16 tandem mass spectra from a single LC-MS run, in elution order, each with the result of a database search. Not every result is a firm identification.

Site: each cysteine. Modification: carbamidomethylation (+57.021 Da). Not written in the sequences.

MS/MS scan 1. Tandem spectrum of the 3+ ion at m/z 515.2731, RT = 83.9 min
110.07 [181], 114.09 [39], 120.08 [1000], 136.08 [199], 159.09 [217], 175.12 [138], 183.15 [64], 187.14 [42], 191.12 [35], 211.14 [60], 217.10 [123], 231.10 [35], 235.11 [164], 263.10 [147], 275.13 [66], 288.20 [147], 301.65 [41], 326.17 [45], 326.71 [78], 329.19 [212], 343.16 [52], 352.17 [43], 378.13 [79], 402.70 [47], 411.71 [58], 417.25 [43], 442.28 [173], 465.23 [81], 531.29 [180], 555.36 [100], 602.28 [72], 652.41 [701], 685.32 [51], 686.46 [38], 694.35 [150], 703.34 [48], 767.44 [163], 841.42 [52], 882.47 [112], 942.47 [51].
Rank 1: LLPERTGDAGTGAER at M+1
Confidence: 0.55
What each peak is: 175.12 y1, 767.44 b7, 882.47 b8

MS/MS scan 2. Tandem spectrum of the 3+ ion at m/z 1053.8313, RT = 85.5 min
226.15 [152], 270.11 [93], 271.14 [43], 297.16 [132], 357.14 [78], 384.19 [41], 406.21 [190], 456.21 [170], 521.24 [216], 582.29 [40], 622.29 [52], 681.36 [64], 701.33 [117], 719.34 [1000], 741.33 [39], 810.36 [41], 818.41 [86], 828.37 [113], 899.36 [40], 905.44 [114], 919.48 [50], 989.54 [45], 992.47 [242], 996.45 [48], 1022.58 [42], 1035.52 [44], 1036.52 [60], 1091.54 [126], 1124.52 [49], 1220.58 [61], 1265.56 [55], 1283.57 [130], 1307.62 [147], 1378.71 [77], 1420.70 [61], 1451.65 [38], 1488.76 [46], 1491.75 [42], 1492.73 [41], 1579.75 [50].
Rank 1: VSGPDPKPGSNCSPAQSALSEVSSVPTN[+0.9840]GMAK at M+2
Confidence: 0.90
Share of listed intensity explained: 79% | Protein match: Ubiquitin-like modifier-activating enzyme 1 (Uba1, Q02053) | Stretches of unproven order: V1-D5, P6-K7, P8-S13, P14-A15, Q16-A18, G29-K32
What each peak is: 406.21 y4, 521.24 y5, 622.29 y6, 719.34 y7, 818.41 y8, 905.44 y9, 992.47 y10, 1091.54 y11, 1220.58 y12, 1307.62 y13, 1420.70 y14, 456.21 b5, 681.36 b7, 1283.57 b13, 1451.65 b15, 701.33 y7-H2O, 1265.56 b13-H2O, 226.15 int. PK, 270.11 int. GPD, 297.16 int. PAQ, 357.14 int. SGPD, 384.19 int. SPAQ

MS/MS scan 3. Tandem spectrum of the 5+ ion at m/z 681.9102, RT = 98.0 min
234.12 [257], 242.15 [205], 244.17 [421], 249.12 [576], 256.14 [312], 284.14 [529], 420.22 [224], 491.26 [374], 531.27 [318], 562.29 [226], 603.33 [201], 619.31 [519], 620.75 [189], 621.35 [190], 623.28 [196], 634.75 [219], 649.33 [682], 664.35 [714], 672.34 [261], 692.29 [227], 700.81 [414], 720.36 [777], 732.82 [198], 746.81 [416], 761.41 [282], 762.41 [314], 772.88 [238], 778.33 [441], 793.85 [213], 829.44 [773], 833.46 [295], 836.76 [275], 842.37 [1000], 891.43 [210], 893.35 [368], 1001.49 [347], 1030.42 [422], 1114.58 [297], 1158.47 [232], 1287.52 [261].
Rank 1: QLPCNHLFHDSCIVPWLEQHDSCPVCR at M+1
Confidence: 0.85
Other possibilities: QLPCN[+0.9840]HLFHDSCIVPWLEQHDSCPVCR (0.05)
The extra dalton could be deamidation or an isotope peak.
Share of listed intensity explained: 29% | Protein match: E3 ubiquitin-protein ligase RNF126 (Rnf126, Q91YL2) | Stretches of unproven order: Q1-L2, P3-V14, S22-C23, P24-R27
What each peak is under the best match: 531.27 y4, 778.33 y6, 893.35 y7, 1030.42 y8, 1158.47 y9, 1287.52 y10, 700.81 y11^2, 793.85 y12^2, 842.37 y13^2, 242.15 b2, 692.29 y11-NH3^2, 623.28 b10-NH3^2

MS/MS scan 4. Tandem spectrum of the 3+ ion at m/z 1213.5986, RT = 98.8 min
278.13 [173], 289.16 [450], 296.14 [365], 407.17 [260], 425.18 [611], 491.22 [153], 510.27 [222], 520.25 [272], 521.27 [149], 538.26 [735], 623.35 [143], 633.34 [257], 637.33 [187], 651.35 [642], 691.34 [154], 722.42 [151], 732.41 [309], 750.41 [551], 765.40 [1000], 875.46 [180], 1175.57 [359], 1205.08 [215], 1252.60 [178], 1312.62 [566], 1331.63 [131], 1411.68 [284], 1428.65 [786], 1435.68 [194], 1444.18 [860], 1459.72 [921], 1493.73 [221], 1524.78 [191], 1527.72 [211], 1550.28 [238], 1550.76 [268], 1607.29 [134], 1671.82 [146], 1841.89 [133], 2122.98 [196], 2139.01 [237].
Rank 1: GHTEIIVPQLTESYNSHRDPPEEEIPFCTLK at M+2
Confidence: 0.90
Share of listed intensity explained: 61% | Protein match: Ubiquitin-like modifier-activating enzyme 6 (Uba6, Q8C7R4) | Stretches of unproven order: G1-T3, P8-Q9, L10-D19, P20-I25, P26-F27, C28-K31
What each peak is: 521.27 y4, 765.40 y6, 1459.72 y12, 1331.63 y22^2, 1444.18 y24^2, 1493.73 y25^2, 296.14 b3, 425.18 b4, 538.26 b5, 651.35 b6, 750.41 b7, 1435.68 y24-NH3^2, 278.13 b3-H2O, 407.17 b4-H2O, 520.25 b5-H2O, 633.34 b6-H2O, 732.41 b7-H2O, 510.27 a5, 623.35 a6, 722.42 a7

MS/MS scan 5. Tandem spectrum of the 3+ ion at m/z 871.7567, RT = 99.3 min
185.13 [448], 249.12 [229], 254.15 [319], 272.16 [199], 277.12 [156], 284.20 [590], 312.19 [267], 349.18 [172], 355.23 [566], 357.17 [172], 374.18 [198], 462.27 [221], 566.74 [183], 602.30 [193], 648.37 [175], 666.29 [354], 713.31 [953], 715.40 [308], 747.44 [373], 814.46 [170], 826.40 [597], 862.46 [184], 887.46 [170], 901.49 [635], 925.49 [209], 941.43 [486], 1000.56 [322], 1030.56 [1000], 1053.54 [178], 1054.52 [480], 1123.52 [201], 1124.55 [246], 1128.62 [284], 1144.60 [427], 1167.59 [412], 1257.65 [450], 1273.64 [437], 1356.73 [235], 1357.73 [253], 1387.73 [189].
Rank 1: TPIMGACGSQEQALLIDLPGHSCR at M+2
Confidence: 0.90
Share of listed intensity explained: 28% | Protein match: Golgb1 protein (Golgb1, B2RWW2) | Stretches of unproven order: T1-I3, M4-L14, P19-R24
What each peak is: 713.31 y6, 826.40 y7, 941.43 y8, 1054.52 y9, 1167.59 y10, 312.19 b3, 284.20 a3

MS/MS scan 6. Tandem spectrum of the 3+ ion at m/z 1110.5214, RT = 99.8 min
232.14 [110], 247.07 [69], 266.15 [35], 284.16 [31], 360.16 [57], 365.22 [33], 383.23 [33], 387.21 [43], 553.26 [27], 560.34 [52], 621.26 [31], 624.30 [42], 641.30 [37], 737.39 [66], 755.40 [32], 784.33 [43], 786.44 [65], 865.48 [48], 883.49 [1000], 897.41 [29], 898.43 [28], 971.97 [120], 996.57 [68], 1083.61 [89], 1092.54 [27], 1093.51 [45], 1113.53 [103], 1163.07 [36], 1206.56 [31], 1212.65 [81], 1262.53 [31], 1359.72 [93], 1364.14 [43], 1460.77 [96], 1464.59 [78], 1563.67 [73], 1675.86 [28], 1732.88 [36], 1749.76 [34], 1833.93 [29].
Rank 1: DMLLEGTEDVPADFPNSGREENEATHSVLR at M+1
Confidence: 0.60
What each peak is: 898.43 y16^2, 971.97 y17^2, 1113.53 y20^2, 1163.07 y21^2, 1364.14 y25^2, 247.07 b2, 360.16 b3, 641.30 b6-H2O

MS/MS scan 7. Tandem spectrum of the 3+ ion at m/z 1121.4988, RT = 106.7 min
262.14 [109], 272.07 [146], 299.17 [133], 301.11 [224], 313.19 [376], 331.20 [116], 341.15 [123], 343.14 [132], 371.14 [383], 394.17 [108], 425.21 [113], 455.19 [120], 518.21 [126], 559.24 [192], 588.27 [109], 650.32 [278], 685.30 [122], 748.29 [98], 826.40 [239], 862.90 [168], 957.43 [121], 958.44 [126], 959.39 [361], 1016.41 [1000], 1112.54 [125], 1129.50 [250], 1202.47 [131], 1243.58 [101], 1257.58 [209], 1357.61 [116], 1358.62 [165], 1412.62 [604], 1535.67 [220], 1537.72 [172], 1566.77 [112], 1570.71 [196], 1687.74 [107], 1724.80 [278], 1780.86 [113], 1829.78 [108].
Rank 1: GEEKDPAVMAQSEETAAEEDLLGPNCYYDK at M+3
Confidence: 0.90
Share of listed intensity explained: 39% | Protein match: Protein LSM14 homolog B (Lsm14b, Q8CGC4) | Stretches of unproven order: G1-D5, P6-V8, A10-S12, E13-E19, D20-L21, P24-N25, D29-K30
What each peak is: 262.14 y2, 425.21 y3, 588.27 y4, 748.29 y5, 959.39 y7, 1016.41 y8, 1129.50 y9, 1357.61 y11, 559.24 b5, 826.40 b8, 957.43 b9, 1243.58 b12, 958.44 b9 iso1, 1358.62 y11 iso1

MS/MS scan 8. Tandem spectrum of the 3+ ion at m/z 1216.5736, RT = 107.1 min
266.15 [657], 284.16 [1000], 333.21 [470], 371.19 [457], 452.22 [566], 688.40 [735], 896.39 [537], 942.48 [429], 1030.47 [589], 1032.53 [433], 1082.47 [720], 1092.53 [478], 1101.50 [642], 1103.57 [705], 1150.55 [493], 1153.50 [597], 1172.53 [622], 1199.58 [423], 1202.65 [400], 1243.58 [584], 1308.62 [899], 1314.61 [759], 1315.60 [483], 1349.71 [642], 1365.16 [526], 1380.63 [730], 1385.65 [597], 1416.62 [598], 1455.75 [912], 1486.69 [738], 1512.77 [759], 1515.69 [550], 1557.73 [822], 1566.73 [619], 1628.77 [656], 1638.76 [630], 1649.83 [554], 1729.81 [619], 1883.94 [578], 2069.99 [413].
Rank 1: SPVSGSECLLSMVDEGNPHHYFVATQDQNLSVK at M+2
Confidence: 0.90
Share of listed intensity explained: 45% | Protein match: rRNA-processing protein UTP23 homolog (Utp23, Q9CX11) | Stretches of unproven order: S1-V3, G5-L9, S11-M12, V13-D14, E15-N17, P18-H19, T25-D27, Q28-L30, S31-K33
What each peak is: 333.21 y3, 688.40 y6, 1032.53 y9, 1103.57 y10, 1202.65 y11, 1349.71 y12, 1512.77 y13, 1649.83 y14, 1883.94 y16, 942.48 y16^2, 1092.53 y19^2, 1199.58 y21^2, 1308.62 y23^2, 1365.16 y24^2, 284.16 b3, 371.19 b4, 1557.73 y27-NH3^2, 266.15 b3-H2O

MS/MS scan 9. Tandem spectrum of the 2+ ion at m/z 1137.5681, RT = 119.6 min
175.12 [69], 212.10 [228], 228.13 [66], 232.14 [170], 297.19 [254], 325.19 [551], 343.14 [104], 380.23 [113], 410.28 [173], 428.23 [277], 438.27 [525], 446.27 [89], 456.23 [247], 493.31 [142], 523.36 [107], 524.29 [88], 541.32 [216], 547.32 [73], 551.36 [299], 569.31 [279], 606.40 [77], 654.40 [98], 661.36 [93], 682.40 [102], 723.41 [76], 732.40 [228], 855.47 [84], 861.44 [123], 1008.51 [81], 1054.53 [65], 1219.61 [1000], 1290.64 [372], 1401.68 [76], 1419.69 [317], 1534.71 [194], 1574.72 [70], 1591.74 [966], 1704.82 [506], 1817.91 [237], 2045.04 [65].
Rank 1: MPGGLLLGDEAPNFEANTTIGR at M+1
Confidence: 0.99
Share of listed intensity explained: 87% | Protein match: Peroxiredoxin-6 (Prdx6, O08709) | Stretches of unproven order: M1-P2, P12-N13, T19-I20
What each peak is: 175.12 y1, 232.14 y2, 446.27 y4, 547.32 y5, 661.36 y6, 732.40 y7, 861.44 y8, 1008.51 y9, 1219.61 y11, 1290.64 y12, 1419.69 y13, 1534.71 y14, 1591.74 y15, 1704.82 y16, 1817.91 y17, 2045.04 y20, 343.14 b4, 456.23 b5, 569.31 b6, 682.40 b7, 1054.53 b11, 1401.68 y13-H2O, 1574.72 y15-NH3, 428.23 a5, 541.32 a6, 654.40 a7, 212.10 int. PN, 228.13 int. GGL, 325.19 int. PGGL, 438.27 int. PGGLL, 551.36 int. PGGLLL

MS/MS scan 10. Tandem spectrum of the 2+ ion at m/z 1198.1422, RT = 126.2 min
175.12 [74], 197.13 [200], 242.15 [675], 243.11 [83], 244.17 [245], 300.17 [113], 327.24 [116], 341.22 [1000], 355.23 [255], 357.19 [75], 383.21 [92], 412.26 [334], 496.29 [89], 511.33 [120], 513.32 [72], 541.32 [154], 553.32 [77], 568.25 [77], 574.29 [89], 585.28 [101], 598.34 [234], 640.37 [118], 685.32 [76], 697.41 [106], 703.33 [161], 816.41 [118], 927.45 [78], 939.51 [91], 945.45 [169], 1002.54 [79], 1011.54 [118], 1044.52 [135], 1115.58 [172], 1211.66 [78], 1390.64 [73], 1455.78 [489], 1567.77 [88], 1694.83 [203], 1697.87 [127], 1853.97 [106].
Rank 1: AAVLWGVNQPFSIEEIEVAPPK at M+1
Confidence: 0.99
Share of listed intensity explained: 72% | Protein match: All-trans-retinol dehydrogenase [NAD(+)] ADH7 (Adh7, Q64437) | Stretches of unproven order: A1-V3, N8-Q9, P10-F11, S12-I13, E14-I16, P21-K22
What each peak is: 244.17 y2, 341.22 y3, 412.26 y4, 511.33 y5, 640.37 y6, 1011.54 y9, 1211.66 y11, 1455.78 y13, 1697.87 y15, 1853.97 y17, 242.15 b3, 355.23 b4, 541.32 b5, 598.34 b6, 697.41 b7, 939.51 b9, 327.24 a4, 513.32 a5, 243.11 int. NQ, 300.17 int. LW, 357.19 int. LWG, 574.29 int. PFSIE, 703.33 int. PFSIEE

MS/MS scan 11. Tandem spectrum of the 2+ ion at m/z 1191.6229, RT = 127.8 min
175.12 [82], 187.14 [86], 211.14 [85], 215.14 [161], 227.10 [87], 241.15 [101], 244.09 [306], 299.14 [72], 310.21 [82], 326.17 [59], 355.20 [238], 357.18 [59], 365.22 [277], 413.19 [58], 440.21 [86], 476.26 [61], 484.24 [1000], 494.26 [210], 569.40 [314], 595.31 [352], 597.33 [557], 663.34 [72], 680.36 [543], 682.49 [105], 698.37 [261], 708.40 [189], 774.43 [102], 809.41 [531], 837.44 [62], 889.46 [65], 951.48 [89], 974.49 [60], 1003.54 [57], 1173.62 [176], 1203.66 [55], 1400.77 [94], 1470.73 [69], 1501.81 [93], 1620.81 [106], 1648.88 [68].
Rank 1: TLLEGGYFTGN[+0.9840]GDSSTVLPLVLK
Confidence: 0.75
What each peak is: 569.40 y5, 682.49 y6, 1400.77 y14, 1501.81 y15, 1648.88 y16, 215.14 b2, 310.21 b3-H2O, 187.14 a2

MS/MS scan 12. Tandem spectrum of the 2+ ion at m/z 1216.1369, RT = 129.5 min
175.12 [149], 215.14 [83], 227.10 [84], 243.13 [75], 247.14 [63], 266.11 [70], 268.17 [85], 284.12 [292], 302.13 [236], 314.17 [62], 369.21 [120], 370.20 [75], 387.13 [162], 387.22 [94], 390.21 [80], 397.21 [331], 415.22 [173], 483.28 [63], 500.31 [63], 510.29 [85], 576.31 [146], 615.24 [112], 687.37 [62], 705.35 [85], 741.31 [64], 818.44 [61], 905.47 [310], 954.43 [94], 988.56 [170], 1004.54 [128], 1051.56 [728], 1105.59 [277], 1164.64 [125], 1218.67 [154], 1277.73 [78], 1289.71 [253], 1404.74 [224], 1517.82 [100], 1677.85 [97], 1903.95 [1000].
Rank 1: EATLLPECIDALTVSLESVQSR
Confidence: 0.90
Mass error: +11.5 ppm | Share of listed intensity explained: 71% | Protein match: Nesprin-2 (Syne2, Q6ZWQ0) | Stretches of unproven order: E1-T3, P6-E7, S18-V19, Q20-S21
What each peak is: 175.12 y1, 390.21 y3, 576.31 y5, 705.35 y6, 818.44 y7, 905.47 y8, 1004.54 y9, 1105.59 y10, 1218.67 y11, 1289.71 y12, 1404.74 y13, 1517.82 y14, 1677.85 y15, 1903.95 y17, 302.13 b3, 415.22 b4, 284.12 b3-H2O, 397.21 b4-H2O, 510.29 b5-H2O, 387.22 a4, 215.14 int. TL, 227.10 int. PE, 243.13 int. LE, 387.13 int. PEC, 615.24 int. PECID

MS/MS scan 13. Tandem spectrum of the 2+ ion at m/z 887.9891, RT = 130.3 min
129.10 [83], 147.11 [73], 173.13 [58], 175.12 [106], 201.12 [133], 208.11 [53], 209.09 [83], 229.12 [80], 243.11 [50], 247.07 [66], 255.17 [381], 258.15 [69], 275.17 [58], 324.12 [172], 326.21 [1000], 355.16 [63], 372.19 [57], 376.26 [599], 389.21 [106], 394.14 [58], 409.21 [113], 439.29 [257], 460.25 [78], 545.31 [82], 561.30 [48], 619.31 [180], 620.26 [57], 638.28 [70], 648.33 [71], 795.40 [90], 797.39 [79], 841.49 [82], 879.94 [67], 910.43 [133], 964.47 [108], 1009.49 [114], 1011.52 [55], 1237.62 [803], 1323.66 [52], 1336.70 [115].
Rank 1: [+27.9949]-ILALVPETIHDELQR
Confidence: 0.80
What each peak is: 175.12 y1, 545.31 y4, 797.39 y6, 1011.52 y8, 1237.62 y10, 619.31 y10^2, 1336.70 y11, 255.17 b2, 326.21 b3, 439.29 b4

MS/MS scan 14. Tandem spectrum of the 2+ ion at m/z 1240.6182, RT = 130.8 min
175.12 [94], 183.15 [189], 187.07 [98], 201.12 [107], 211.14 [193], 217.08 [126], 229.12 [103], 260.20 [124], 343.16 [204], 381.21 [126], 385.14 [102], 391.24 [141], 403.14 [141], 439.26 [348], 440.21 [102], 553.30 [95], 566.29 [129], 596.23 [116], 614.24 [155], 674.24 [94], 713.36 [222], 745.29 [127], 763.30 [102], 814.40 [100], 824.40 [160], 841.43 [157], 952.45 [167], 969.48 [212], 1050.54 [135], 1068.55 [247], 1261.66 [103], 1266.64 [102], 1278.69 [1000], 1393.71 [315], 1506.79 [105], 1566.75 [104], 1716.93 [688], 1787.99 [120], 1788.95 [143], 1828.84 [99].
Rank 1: GEDTMSAAPLLDPIVQQFGQFSK at M+1
Confidence: 0.99
Share of listed intensity explained: 78% | Protein match: Death-inducer obliterator 1 (Dido1, Q8C9B9) | Stretches of unproven order: G1-E2, D3-T4, M5-A7, P9-L10, P13-I14, G19-Q20, F21-K23
What each peak is: 381.21 y3, 566.29 y5, 713.36 y6, 841.43 y7, 969.48 y8, 1068.55 y9, 1278.69 y11, 1393.71 y12, 1506.79 y13, 1716.93 y15, 1787.99 y16, 187.07 b2, 403.14 b4, 763.30 b8, 824.40 y7-NH3, 952.45 y8-NH3, 1050.54 y9-H2O, 1261.66 y11-NH3, 385.14 b4-H2O, 674.24 b7-H2O, 745.29 b8-H2O, 183.15 int. PL-CO, 201.12 int. LD-CO, 211.14 int. PL, 217.08 int. DT, 229.12 int. LD, 439.26 int. PLLD

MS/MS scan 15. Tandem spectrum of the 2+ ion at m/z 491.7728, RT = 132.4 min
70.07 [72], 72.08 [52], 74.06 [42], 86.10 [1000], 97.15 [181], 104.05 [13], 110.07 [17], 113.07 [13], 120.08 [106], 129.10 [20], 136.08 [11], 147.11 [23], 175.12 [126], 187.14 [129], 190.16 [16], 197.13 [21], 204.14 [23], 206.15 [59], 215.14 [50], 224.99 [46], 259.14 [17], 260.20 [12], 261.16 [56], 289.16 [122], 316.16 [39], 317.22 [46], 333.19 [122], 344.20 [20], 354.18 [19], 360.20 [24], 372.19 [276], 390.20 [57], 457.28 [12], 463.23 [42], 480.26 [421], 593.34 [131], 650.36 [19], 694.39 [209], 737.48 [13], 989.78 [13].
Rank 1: [+27.9949]-FITIFGTR
Confidence: 0.85
Mass error: +2.7 ppm | Share of listed intensity explained: 81% | Protein match: Annexin A5 (Anxa5, P48036) | Stretches of unproven order: F1-I2, G6-T7
What each peak is: 175.12 y1, 333.19 y3, 480.26 y4, 593.34 y5, 694.39 y6, 289.16 b2, 390.20 b3, 650.36 b5, 259.14 y2-NH3, 316.16 y3-NH3, 463.23 y4-NH3, 372.19 b3-H2O, 261.16 a2, 187.14 int. IT-CO, 197.13 int. IT-H2O, 215.14 int. IT, 74.06 Imm-T, 86.10 Imm-L/I, 120.08 Imm-F

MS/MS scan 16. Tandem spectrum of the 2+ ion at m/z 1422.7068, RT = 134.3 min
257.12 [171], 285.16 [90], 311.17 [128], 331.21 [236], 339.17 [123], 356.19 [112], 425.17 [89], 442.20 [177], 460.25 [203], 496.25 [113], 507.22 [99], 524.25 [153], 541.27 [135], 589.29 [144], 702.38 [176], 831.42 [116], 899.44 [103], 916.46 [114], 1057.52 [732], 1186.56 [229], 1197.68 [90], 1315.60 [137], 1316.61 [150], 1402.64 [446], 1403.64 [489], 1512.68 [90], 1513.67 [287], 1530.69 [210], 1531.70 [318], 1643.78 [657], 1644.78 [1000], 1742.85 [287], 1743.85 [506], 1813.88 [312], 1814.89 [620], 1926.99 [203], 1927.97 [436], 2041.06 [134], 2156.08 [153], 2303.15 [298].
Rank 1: GQANAVFDILAVLQSEEPEEIEEGVR at M+2
Confidence: 0.75
Other possibilities: GQANAVFDILAVLQ[+0.9840]SEEPEEIEEGVR at M+1 (0.25)
The extra dalton could be deamidation or an isotope peak.
Protein match: Nucleolar complex protein 4 homolog (Noc4l, Q8BHY2)
What each peak is under the best match: 331.21 y3, 460.25 y4, 589.29 y5, 702.38 y6, 831.42 y7, 1057.52 y9, 1186.56 y10, 1315.60 y11, 1402.64 y12, 1530.69 y13, 1643.78 y14, 1742.85 y15, 1813.88 y16, 257.12 b3, 442.20 b5, 541.27 b6, 916.46 b9, 1512.68 y13-H2O, 1513.67 y13-NH3, 425.17 b5-NH3, 524.25 b6-NH3, 899.44 b9-NH3, 285.16 int. NAV, 356.19 int. ANAV, 1316.61 y11 iso1, 1403.64 y12 iso1, 1531.70 y13 iso1, 1644.78 y14 iso1, 1743.85 y15 iso1, 1814.89 y16 iso1

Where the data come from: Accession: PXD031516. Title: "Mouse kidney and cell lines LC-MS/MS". Sample: Mus musculus. Recorded for this sample: genotype: wild type. The proteins underwent trypsin digestion. Ion dissociation was performed by HCD.